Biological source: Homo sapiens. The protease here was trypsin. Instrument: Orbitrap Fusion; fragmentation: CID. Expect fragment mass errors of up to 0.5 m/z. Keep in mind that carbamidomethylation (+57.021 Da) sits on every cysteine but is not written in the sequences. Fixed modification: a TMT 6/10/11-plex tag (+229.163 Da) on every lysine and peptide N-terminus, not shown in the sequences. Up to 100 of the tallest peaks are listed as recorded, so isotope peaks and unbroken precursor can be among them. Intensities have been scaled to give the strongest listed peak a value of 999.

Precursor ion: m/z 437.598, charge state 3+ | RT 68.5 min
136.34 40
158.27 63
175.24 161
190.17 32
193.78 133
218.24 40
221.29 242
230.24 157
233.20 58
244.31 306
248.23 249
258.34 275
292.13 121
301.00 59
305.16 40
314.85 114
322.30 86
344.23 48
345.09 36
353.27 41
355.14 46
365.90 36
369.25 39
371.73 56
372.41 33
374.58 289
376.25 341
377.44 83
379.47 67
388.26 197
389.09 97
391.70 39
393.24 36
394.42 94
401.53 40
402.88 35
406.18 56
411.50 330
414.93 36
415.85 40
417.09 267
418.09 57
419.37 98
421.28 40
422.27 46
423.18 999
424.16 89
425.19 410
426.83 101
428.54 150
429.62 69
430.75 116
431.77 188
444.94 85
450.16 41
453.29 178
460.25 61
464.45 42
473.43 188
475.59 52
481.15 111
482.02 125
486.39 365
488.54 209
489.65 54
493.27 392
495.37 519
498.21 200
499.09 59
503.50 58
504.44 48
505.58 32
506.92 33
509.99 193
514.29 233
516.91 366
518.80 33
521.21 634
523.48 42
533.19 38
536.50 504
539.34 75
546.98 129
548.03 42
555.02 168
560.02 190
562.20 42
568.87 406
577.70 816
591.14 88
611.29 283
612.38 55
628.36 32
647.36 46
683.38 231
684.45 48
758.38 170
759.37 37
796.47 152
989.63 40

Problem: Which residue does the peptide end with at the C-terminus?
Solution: Arginine, written R.

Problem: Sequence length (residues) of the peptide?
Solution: Its length is 8 residues.

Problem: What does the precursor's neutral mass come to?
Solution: Using (m/z − 1.00728) × 3, the mass is 1309.772 Da.

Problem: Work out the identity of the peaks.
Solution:
| m/z | ion |
|---|---|
| 175.24 | y(1) |
| 322.30 | y(2) |
| 423.18 | y(3) |
| 536.50 | y(4) |
| 683.38 | y(5) |
| 796.47 | y(6) |
| 193.78 | b(1)(2+) |
| 258.34 | b(2)(2+) |
| 628.36 | b(3) |
| 314.85 | b(3)(2+) |
| 388.26 | b(4)(2+) |
| 444.94 | b(5)(2+) |
| 989.63 | b(6) |
| 495.37 | b(6)(2+) |
| 568.87 | b(7)(2+) |
| 498.21 | b(2)-17 |
| 611.29 | b(3)-17 |
| 486.39 | b(6)-18(2+) |
| 560.02 | b(7)-18(2+) |
| 431.77 | parent-18(3+) |
| 424.16 | y(3) 13C |
| 499.09 | b(2)-17 13C |
| 612.38 | b(3)-17 13C |
| 684.45 | y(5) 13C |

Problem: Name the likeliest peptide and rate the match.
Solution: REIFITFR
ID confidence: 99%

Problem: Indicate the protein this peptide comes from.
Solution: DnaJ homolog subfamily A member 3, mitochondrial (DNAJA3, Q96EY1), residues 325 to 332.

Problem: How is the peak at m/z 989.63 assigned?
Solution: For m/z 989.63, the assignment is b(6): the first 6 residues (REIFIT), charge 1+.

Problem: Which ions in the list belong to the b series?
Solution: b1, b2, b3, b4, b5, b6 and b7.

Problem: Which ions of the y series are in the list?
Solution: y1, y2, y3, y4, y5 and y6.